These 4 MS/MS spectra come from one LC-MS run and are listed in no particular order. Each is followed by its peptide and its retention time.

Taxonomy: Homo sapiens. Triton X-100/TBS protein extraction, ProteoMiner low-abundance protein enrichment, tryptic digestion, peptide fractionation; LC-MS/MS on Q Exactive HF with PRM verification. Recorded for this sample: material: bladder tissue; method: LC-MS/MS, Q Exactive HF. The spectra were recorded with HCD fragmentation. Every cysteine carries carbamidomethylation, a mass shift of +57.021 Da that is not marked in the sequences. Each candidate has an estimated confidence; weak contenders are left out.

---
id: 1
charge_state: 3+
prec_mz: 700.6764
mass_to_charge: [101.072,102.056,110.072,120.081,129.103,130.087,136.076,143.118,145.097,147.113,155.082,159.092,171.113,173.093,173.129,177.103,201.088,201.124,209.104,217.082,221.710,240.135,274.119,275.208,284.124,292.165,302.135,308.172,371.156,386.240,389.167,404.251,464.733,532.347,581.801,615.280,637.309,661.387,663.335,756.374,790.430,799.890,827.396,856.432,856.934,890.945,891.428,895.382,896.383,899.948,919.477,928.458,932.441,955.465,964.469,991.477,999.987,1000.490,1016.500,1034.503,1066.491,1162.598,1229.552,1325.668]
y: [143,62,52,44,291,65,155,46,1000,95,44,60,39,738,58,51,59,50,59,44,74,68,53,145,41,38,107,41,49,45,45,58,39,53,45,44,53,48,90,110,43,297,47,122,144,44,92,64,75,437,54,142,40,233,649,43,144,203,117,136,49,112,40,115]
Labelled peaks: y1 147.113, y2 275.208, y3 404.251, y4 532.347, y5 661.387, y6 790.430, y7 919.477, y8 1034.503, y9 1162.598, y9(2+) 581.801, y10 1325.668, y10(2+) 663.335, y11(2+) 756.374, y12(2+) 799.890, y13(2+) 856.432, y14(2+) 899.948, y15(2+) 964.469, y16(2+) 999.987, b2 173.093, b3 302.135, b4 389.167, y1-H2O 129.103, y1-NH3 130.087, y3-H2O 386.240, y8-H2O 1016.500, y14-H2O(2+) 890.945, y14-NH3(2+) 891.428, y15-H2O(2+) 955.465, y16-NH3(2+) 991.477, b2-H2O 155.082, b3-H2O 284.124, b4-H2O 371.156, a2 145.097, int SL-CO 173.129, int AE 201.088, int SL 201.124, int ES 217.082, int SW 274.119, int YK 292.165, immonium E 102.056, immonium Y 136.076, immonium W 159.092, y13(2+)+i 856.934, y16(2+)+i 1000.490
Peptide call: TAESLSWYKDEEEKEKK
Est. probability: 99%
Recorded at 38.2 min

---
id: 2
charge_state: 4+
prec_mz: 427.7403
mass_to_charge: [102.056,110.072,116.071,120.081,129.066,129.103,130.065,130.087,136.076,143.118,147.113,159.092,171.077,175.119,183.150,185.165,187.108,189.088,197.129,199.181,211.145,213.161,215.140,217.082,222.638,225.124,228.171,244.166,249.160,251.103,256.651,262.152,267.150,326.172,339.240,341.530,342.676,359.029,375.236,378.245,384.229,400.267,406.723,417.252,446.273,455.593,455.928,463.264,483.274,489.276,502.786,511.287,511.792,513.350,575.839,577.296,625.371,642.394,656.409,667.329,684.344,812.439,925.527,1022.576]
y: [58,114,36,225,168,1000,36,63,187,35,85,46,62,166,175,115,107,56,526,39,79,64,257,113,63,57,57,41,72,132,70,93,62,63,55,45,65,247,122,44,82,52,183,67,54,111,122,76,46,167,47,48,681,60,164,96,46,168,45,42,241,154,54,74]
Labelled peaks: y1 175.119, y2 262.152, y3 375.236, y4(2+) 256.651, y6 684.344, y6(2+) 342.676, y7 812.439, y7(2+) 406.723, y8 925.527, y8(2+) 463.264, y9 1022.576, y9(2+) 511.792, y9(3+) 341.530, y10(2+) 575.839, y10(3+) 384.229, y11(2+) 625.371, y11(3+) 417.252, y12(3+) 455.593, y13(3+) 489.276, y9-H2O(2+) 502.786, b2-H2O 225.124, b3-H2O 326.172, a1 102.056, a2 215.140, int PL-CO 183.150, int TD-CO 189.088, int PL 211.145, int TD 217.082, int VK 228.171, int KPL 339.240, int PLKGD 511.287, immonium H 110.072, y12(3+)+i 455.928
Peptide call: EITDVKPLKGDHLSR
Est. probability: 99%
Recorded at 34.9 min

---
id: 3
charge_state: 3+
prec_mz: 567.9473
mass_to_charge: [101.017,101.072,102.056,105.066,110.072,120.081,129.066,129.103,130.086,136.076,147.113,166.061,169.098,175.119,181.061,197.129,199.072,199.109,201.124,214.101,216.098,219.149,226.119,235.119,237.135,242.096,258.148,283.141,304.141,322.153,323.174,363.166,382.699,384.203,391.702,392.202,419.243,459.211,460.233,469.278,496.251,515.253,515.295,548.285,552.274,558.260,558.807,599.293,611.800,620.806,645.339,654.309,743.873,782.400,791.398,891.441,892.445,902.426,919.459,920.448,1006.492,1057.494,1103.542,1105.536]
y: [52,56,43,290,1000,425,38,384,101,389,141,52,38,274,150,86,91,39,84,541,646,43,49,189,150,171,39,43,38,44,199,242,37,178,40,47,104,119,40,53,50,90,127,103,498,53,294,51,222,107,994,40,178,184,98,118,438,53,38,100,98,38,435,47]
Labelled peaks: y1 175.119, y3 419.243, y4 548.285, y5 645.339, y5(2+) 323.174, y6 782.400, y6(2+) 391.702, y7 919.459, y7(2+) 460.233, y8 1006.492, y9 1103.542, y9(2+) 552.274, y10(2+) 620.806, y12(2+) 743.873, y12(3+) 496.251, b2 216.098, b3 363.166, b5 599.293, b8 920.448, b9 1057.494, y6-H2O(2+) 382.699, y10-H2O(2+) 611.800, b2-NH3 199.072, b8-H2O 902.426, a8 892.445, int HP 235.119, int VH 237.135, int HPS-H2O 304.141, int HPS 322.153, int FVH 384.203, int HPSH 459.211, immonium Q 101.072, immonium E 102.056, immonium H 110.072, immonium F 120.081
Peptide call: SQFVHPSHHPEIMR
Est. probability: 99%
Recorded at 33.0 min

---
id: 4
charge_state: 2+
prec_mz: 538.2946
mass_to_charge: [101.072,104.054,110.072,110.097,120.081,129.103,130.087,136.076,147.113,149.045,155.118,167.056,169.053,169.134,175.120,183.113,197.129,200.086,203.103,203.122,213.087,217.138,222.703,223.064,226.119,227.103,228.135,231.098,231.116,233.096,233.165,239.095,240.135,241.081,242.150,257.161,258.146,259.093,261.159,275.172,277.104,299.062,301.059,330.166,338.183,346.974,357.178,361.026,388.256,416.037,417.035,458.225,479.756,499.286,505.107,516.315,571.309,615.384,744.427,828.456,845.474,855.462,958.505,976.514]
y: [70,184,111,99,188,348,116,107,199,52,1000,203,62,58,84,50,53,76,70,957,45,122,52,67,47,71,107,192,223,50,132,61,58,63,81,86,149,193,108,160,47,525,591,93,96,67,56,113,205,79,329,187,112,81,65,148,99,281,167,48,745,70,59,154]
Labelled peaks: y1 147.113, y2 275.172, y3 388.256, y4 516.315, y5 615.384, y6 744.427, y7 845.474, y8 976.514, b2 231.116, y1-H2O 129.103, y1-NH3 130.087, y2-H2O 257.161, y2-NH3 258.146, y4-NH3 499.286, y8-H2O 958.505, y8-H2O(2+) 479.756, a2 203.122, int TEV 330.166, int EVQ 357.178, int TEVQ 458.225, immonium Q 101.072, immonium M 104.054
Peptide call: VMTEVQIQK
Est. probability: 99%
Recorded at 35.7 min